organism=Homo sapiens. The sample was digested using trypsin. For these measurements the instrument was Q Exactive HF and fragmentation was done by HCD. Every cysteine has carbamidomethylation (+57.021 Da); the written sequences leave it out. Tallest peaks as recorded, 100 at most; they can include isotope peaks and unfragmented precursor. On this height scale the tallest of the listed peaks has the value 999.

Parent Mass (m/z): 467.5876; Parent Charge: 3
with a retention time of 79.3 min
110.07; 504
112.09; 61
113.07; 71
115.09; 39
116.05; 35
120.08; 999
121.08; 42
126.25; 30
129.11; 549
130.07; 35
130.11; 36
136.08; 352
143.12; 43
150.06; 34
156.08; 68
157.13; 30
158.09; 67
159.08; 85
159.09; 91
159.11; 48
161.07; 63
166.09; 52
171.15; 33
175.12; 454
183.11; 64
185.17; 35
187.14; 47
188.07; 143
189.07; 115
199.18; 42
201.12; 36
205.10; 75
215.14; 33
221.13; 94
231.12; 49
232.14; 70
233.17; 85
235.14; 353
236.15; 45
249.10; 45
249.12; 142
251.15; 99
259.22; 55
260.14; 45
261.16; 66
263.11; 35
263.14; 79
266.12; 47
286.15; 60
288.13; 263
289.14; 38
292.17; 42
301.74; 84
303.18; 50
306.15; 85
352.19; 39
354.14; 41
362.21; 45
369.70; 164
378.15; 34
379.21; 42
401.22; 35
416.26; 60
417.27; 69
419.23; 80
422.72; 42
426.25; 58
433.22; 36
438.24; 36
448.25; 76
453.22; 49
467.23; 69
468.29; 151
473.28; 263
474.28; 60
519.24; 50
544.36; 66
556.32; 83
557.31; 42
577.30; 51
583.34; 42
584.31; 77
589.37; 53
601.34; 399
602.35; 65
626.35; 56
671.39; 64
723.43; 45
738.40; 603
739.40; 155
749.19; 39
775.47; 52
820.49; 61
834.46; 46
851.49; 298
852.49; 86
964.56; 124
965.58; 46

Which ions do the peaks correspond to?
175.12	y1+ +R
303.18	y2+ +Q
416.26	y3+ +I
473.28	y4+ +G
601.34	y5+ +Q
738.40	y6+ +H
369.70	y6++
851.49	y7+ +L
426.25	y7++
964.56	y8+ +L
556.32	y9++ +F
189.07	b2+ +MG
158.09	y1-NH3+
286.15	y2-NH3+
584.31	y5-NH3+
834.46	y7-NH3+
626.35	y11-H2O++
161.07	a2+
159.08	internal-GT
221.13	internal-TF-CO
233.17	internal-FL-CO
249.12	internal-TF
251.15	internal-LH
261.16	internal-FL
266.12	internal-HQ
288.13	internal-GTF-H2O
306.15	internal-GTF
362.21	internal-TFL
379.21	internal-LHQ
419.23	internal-GTFL
110.07	imm H
112.09	imm R-NH3
120.08	imm F
121.08	imm F isotope
289.14	internal-GTF-H2O isotope
602.35	y5+ isotope
739.40	y6+ isotope
852.49	y7+ isotope
965.58	y8+ isotope

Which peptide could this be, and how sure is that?
MGTFLLHQGIQR
Estimated confidence: almost certain

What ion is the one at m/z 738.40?
The m/z 738.40 peak is y6+, meaning the last 6 residues (HQGIQR), charge 1+.

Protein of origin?
Kinesin-like protein KIF1A (KIF1A, Q12756), residues 1164 to 1175.